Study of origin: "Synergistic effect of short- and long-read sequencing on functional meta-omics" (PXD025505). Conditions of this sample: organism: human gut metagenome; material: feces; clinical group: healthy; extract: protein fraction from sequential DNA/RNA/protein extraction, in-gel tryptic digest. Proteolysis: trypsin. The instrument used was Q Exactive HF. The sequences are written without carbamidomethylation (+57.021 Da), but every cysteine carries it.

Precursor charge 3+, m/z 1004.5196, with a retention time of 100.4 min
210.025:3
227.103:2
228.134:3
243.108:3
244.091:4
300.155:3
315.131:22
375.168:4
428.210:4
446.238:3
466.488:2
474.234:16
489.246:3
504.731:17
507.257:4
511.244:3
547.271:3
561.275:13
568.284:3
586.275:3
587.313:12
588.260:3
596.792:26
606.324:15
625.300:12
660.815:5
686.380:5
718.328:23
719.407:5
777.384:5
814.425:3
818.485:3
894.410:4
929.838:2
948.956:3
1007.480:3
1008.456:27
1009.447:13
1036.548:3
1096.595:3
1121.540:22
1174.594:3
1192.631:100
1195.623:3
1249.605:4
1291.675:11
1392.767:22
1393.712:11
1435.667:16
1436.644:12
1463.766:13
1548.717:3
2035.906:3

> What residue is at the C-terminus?
Lysine (K)

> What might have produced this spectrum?
NPIHVTDCALAGADIATVPYNVIVQMTK
Posterior probability: 0.99

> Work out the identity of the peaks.
| m/z | ion |
|---|---|
| 228.13 | int VQ |
| 244.09 | int GAD |
| 300.16 | int ADI |
| 315.13 | int AGAD |
| 375.17 | int PYN |
| 474.23 | int VPYN |
| 489.25 | y4-H2O |
| 504.73 | b9^2+ |
| 507.26 | y4 |
| 561.28 | b10^2+ |
| 587.31 | int PYNVI |
| 596.79 | b11^2+ |
| 606.32 | y5 |
| 625.30 | b12^2+ |
| 660.82 | b13^2+ |
| 686.38 | int PYNVIV |
| 718.33 | b14^2+ |
| 719.41 | y6 |
| 777.38 | b7 |
| 818.49 | y7 |
| 1008.46 | b9 |
| 1121.54 | b10 |
| 1192.63 | y10 |
| 1249.61 | b12 |
| 1392.77 | y12 |
| 1435.67 | b14 |
| 1463.77 | y13 |
| 1548.72 | b15 |

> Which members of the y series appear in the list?
y4, y5, y6, y7, y10, y12 and y13.

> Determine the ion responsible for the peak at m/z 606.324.
m/z 606.324: y5, the last 5 residues (VQMTK), charge 1+.

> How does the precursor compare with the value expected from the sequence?
The calculated m/z equals 1004.5158; accordingly, the error equals +3.8 ppm.